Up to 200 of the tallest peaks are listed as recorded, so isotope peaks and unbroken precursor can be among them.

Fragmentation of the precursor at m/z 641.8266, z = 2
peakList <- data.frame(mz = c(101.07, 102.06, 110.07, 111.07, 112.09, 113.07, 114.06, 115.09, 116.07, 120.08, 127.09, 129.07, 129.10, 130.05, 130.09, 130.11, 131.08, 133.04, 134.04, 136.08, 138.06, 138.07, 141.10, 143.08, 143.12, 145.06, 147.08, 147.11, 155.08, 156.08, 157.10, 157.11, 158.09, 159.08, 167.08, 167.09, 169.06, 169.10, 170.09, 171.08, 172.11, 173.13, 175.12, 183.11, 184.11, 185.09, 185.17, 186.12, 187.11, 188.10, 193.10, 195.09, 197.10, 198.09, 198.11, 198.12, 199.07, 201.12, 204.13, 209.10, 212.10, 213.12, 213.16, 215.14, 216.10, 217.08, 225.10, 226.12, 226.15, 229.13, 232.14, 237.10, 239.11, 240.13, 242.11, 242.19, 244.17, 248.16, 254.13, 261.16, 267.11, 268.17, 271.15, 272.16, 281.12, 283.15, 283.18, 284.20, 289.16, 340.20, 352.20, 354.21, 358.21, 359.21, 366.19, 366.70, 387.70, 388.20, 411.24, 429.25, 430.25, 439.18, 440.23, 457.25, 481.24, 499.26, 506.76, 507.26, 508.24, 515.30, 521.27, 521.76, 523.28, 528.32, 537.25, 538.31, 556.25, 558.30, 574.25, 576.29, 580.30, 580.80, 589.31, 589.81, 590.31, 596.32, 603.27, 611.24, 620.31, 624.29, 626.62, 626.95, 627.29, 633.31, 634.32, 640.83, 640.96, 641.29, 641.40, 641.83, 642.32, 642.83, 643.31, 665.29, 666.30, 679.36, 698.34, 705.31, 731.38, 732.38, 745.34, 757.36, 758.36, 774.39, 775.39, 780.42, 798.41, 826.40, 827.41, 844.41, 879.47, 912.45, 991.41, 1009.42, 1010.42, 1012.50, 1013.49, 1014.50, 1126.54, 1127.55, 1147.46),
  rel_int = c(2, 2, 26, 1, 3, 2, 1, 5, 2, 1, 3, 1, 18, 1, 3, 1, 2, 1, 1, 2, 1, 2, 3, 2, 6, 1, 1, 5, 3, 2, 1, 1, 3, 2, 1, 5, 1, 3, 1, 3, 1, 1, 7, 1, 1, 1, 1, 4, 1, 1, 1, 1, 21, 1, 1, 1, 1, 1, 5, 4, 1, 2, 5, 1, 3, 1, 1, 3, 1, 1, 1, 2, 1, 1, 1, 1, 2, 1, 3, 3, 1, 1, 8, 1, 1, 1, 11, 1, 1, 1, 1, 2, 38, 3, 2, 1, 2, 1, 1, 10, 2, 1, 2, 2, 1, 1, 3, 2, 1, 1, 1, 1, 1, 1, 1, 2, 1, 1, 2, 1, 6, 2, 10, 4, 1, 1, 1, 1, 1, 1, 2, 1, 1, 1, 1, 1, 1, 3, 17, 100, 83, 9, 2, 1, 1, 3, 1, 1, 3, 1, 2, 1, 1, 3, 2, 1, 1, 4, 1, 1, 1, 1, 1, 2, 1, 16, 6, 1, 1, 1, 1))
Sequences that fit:
- (cam)-GRPAVC(cam)QPQGR - tentative, 55%
- other - tentative, 45%
What each peak is: y1 175.12, y2 232.14, y4 457.25, y6 745.34, y7 844.41, y9 1012.50, y9^2 506.76, b2 271.15, b5 538.31, b6 698.34, b7 826.40, y1-H2O 157.11, y1-NH3 158.09, y4-NH3 440.23, y10-NH3^2 576.29, b2-NH3 254.13, a7 798.41, parent-NH3^2 633.31, parent^2 641.83, immonium Q 101.07, immonium R-NH3 112.09, immonium C(cam) 133.04, b2 13C 272.16, y9^2 13C 507.26, parent^2 13C 642.32, parent^2 13C2 642.83, b7 13C 827.41

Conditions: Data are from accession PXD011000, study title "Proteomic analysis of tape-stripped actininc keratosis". The origin of the sample is Homo sapiens. Experimental condition: material: skin stratum corneum (tape strip); clinical group: actinic keratosis lesion. Enzyme: trypsin. Recorded with HCD fragmentation (instrument: Q Exactive).